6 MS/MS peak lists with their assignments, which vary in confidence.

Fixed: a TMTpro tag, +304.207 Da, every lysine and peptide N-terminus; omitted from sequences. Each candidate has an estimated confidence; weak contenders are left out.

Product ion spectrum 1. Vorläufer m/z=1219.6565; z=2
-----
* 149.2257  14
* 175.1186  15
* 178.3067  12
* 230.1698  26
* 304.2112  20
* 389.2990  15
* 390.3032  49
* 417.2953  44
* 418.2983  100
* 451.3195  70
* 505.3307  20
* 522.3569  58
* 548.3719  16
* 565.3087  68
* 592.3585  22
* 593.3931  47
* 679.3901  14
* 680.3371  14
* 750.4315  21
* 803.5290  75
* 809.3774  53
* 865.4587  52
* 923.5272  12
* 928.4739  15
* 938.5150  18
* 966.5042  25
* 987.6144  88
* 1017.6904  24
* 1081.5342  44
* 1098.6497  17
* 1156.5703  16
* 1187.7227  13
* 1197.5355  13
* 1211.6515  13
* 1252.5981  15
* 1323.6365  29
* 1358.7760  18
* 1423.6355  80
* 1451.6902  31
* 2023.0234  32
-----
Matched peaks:
451.32 y1 +K
522.36 y2 +A
593.39 y3 +A
803.53 y5 +PL
987.61 y7 +PS
418.30 b1 +L
505.33 b2 +S
592.36 b3 +S
679.39 b4 +S
750.43 b5 +A
865.46 b6 +D
966.50 b7 +T
1081.53 b8 +N[Deamidated]
1252.60 b10 +GN
1323.64 b11 +A
1451.69 b12 +Q
1098.65 y8-NH3
390.30 a1
938.52 a7
Best hit: LSSSADTN[Deamidated]GNAQPSPLAAK
Posterior probability: 95%
Intensity explained: 60%
Protein: Sorbin and SH3 domain-containing protein 1 (Sorbs1, Q62417)

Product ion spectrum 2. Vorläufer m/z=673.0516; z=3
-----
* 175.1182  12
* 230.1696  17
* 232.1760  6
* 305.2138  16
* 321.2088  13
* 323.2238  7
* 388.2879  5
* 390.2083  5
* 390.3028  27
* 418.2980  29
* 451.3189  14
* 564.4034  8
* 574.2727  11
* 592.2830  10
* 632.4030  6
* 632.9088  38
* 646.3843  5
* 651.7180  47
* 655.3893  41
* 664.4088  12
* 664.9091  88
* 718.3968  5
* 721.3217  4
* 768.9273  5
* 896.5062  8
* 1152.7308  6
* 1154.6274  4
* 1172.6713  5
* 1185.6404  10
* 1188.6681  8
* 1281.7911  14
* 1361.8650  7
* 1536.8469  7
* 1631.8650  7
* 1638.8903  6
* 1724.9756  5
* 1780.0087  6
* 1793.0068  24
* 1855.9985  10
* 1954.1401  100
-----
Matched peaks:
175.12 y1 +R
390.21 y4 +GTG
592.28 y5 +W[Oxidation]
721.32 y6 +E
418.30 b1 +I
574.27 y5-H2O
718.40 y10-NH3++
1361.87 b7-CH4SO
390.30 a1
651.72 p-CH4SO+++
305.21 whole tag
Best hit: IM[Oxidation]SVIKEW[Oxidation]GTGR
Posterior probability: 40%

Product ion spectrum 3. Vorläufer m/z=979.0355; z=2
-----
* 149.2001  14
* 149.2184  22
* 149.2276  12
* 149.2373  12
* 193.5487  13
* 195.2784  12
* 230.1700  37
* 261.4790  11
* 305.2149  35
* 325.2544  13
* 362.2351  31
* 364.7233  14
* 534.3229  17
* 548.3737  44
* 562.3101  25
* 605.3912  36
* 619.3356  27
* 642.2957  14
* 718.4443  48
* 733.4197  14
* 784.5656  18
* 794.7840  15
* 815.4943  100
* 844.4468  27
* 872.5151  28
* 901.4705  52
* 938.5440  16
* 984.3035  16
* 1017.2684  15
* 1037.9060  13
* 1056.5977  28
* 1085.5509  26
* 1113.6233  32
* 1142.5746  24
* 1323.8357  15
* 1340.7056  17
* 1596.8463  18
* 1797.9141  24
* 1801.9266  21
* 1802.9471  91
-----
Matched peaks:
548.37 y2 +PK
605.39 y3 +G
718.44 y4 +P[Oxidation]
815.49 y5 +P
872.52 y6 +G
1056.60 y8 +PS
1113.62 y9 +G
362.24 b1 +G
562.31 b3 +P[Oxidation]S
619.34 b4 +G
844.45 b6 +PQ
901.47 b7 +G
1085.55 b9 +PS
1142.57 b10 +G
534.32 a3
305.21 whole tag
Best hit: GP[Oxidation]SGPQGPSGPP[Oxidation]GPK
Posterior probability: 75%

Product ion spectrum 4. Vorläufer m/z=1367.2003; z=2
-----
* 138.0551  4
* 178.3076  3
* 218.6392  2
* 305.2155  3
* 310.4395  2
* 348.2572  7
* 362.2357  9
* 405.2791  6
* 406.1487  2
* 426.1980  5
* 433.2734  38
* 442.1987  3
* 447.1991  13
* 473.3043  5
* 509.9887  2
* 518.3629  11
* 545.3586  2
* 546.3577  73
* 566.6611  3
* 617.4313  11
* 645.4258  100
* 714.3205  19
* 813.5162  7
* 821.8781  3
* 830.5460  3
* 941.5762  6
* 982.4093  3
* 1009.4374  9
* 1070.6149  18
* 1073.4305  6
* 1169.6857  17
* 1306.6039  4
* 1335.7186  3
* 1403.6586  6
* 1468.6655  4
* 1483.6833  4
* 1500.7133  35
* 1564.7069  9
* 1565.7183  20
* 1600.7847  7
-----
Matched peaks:
714.32 y5
1073.43 y8 +PM[Oxidation]D
1564.71 y13
362.24 b1 +G
433.27 b2 +A
546.36 b3 +I
645.43 b4 +V
813.52 b6 +PA
941.58 b7 +Q
1070.61 b8 +E
1169.69 b9 +V
447.20 y3-NH3
1009.44 y8-CH4SO
1306.60 y11-CH4SO
1403.66 y12-CH4SO
1500.71 y13-CH4SO
405.28 a2
518.36 a3
617.43 a4
426.20 int(PAQE)
305.22 whole tag
Best hit: GAIVPAQEVPPPTVPM[Oxidation]DYSW[Dioxidation]AR
Posterior probability: 30%
Also possible: GAIVPAQEVPPPTVP[Oxidation]MDYSW[Dioxidation]AR (confidence 5%)
Positional isomers that this scan does not fully resolve.

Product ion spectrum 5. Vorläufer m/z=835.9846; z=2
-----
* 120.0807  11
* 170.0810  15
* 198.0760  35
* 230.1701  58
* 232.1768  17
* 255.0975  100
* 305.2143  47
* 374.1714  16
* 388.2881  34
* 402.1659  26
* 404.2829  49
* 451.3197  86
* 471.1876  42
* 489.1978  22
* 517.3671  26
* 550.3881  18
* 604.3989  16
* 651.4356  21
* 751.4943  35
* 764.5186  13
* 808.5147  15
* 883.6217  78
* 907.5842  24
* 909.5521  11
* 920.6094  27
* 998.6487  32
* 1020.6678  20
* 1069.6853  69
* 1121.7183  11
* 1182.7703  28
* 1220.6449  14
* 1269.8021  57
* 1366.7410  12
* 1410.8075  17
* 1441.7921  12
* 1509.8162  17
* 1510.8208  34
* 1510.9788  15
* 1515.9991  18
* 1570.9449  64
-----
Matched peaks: none made
Best hit: not identified

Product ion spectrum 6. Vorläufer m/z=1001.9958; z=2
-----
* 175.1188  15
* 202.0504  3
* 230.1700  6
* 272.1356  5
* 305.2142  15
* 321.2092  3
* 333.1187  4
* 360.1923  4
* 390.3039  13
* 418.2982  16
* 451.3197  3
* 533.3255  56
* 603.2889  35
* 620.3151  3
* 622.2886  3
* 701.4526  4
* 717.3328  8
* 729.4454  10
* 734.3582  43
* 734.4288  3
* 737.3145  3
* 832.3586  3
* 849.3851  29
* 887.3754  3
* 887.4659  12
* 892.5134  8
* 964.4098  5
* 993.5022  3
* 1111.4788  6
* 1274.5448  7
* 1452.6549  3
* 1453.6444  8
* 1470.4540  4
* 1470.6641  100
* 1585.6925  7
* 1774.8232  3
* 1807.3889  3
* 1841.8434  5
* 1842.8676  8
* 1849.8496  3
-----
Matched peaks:
175.12 y1 +R
620.32 y4 +W[Dioxidation]LN
734.36 y5 +N
849.39 y6 +D
964.41 y7 +D
1111.48 y8 +F
1274.54 y9 +Y
1470.66 y11 +PV
1585.69 y12 +D
418.30 b1 +I
533.33 b2 +D
729.45 b4 +PV
892.51 b5 +Y
272.14 y2-NH3
603.29 y4-NH3
717.33 y5-NH3
832.36 y6-NH3
1452.65 y11-H2O
1453.64 y11-NH3
390.30 a1
701.45 a4
333.12 int(NW[Dioxidation])
360.19 int(PVY)
622.29 int(PVYFD)
737.31 int(PVYFDD)
305.21 whole tag
Best hit: IDPVYFDDNW[Dioxidation]LNR
Posterior probability: 90%
Intensity explained: 87%
Protein: Protein Hook homolog 3 (Hook3, Q8BUK6)

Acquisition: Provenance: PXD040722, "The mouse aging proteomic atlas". The sample comes from Mus musculus. Digestion protease: trypsin. These spectra were measured on Orbitrap Fusion Lumos.